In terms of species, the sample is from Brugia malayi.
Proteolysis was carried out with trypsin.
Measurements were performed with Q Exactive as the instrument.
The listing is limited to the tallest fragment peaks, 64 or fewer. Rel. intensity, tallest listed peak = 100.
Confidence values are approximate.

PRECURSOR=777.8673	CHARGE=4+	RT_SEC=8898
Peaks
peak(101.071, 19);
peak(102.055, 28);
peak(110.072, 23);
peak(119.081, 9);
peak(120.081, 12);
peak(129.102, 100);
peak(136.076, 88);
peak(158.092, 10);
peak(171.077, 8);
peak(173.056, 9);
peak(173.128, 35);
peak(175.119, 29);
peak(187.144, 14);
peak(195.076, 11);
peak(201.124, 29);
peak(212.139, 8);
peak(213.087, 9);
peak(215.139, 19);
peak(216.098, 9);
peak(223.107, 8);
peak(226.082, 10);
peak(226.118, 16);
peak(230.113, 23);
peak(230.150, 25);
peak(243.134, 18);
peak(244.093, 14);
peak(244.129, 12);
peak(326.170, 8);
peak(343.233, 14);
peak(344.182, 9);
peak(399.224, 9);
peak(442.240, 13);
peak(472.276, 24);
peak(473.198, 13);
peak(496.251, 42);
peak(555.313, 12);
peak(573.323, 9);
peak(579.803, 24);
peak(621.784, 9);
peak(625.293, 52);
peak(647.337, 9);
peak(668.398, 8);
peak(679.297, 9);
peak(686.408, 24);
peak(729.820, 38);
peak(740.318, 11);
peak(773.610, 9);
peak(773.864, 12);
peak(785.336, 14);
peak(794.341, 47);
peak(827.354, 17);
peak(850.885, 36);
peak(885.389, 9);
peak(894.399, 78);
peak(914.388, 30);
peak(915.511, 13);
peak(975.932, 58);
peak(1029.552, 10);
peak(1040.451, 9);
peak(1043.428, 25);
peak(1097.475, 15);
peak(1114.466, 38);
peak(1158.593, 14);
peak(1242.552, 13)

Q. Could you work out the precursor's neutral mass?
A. 3107.440 Da, found by subtracting 1.00728 from the m/z and multiplying the difference by 4.

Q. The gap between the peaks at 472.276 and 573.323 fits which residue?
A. The gap amounts to 101.047; the matching residue is threonine (T) at residue mass 101.048.

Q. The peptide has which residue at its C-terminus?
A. The residue is arginine (R).

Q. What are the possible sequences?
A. TKLETITQNEYSLETDKAESSDEGTYR (99%)

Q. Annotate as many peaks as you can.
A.
  175.12 y1
  496.25 y4
  625.29 y5
  740.32 y6
  827.35 y7
  914.39 y8
  1043.43 y9
  1114.47 y10
  1242.55 y11
  621.78 y11²⁺
  679.30 y12²⁺
  729.82 y13²⁺
  794.34 y14²⁺
  850.89 y15²⁺
  894.40 y16²⁺
  975.93 y17²⁺
  1040.45 y18²⁺
  1097.48 y19²⁺
  230.15 b2
  343.23 b3
  472.28 b4
  573.32 b5
  686.41 b6
  915.51 b8
  1029.55 b9
  1158.59 b10
  579.80 b10²⁺
  158.09 y1-NH3
  785.34 y14-H2O²⁺
  885.39 y16-H2O²⁺
  212.14 b2-H2O
  555.31 b5-H2O
  668.40 b6-H2O
  773.61 prec-NH3⁴⁺
  173.13 int(SL-CO)
  187.14 int(TI-CO)
  201.12 int(SL)
  215.14 int(TI)
  216.10 int(NE-CO)
  226.08 int(NE-H2O)
  230.11 int(TQ)
  243.13 int(LE)
  244.09 int(NE)
  244.13 int(DK)
  326.17 int(LET-H2O)
  344.18 int(LET)
  473.20 int(TQNE)
  101.07 immonium Q
  102.06 immonium E
  136.08 immonium Y
  773.86 prec-NH3⁴⁺ M+1

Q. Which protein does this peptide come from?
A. Immunoglobulin I-set domain containing protein (Bm2092, A0A4E9FFJ6), residues 3806 to 3832; the same sequence is also encoded elsewhere (other genes: 1).

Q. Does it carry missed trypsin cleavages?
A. No cut occurred after K2 and K17, so the count is 2.

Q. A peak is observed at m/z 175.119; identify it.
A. m/z 175.119 = y1; the last residue (R), charge 1+.